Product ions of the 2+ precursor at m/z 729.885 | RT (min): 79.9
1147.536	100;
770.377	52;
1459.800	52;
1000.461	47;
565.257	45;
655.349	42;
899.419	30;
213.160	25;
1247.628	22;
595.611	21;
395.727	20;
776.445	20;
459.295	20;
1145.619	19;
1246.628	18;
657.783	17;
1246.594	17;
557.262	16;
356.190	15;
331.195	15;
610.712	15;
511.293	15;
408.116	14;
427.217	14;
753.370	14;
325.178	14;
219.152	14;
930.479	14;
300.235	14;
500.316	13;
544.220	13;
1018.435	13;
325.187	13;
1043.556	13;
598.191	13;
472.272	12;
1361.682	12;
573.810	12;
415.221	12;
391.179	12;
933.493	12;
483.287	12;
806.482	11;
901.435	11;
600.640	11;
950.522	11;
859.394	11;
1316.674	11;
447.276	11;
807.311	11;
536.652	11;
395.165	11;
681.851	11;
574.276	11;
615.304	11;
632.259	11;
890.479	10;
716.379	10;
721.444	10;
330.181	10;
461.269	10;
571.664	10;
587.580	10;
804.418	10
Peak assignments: y9 (1147.536) | y6 (770.377) | y8 (1000.461) | y9-H2O++ (565.257) | y5 (655.349) | y7 (899.419) | b2 (213.160) | b4 (459.295) | y10 (1246.594) | y6-NH3 (753.370) | y9++ (574.276) | y10-NH3++ (615.304) | internal-LVFT (461.269) | b7 (804.418)
Likeliest peptide: VLVFTEDGYFLR - near certain, 99%
Modifications: none | Chemical formula: C70H103N15O19 | Calculated mass: 1457.7555 Da | Matched intensity: 38% | Cleavages seen: 6 of 11 | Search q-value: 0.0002 | Neutral mass: 1457.755 Da | Order not fixed by the main ion series: V1-L2, G8-R12

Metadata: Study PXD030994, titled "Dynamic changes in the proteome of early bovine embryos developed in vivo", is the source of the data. Origin (species): Bos taurus. Proteolysis was carried out with trypsin. Data acquired on timsTOF Pro.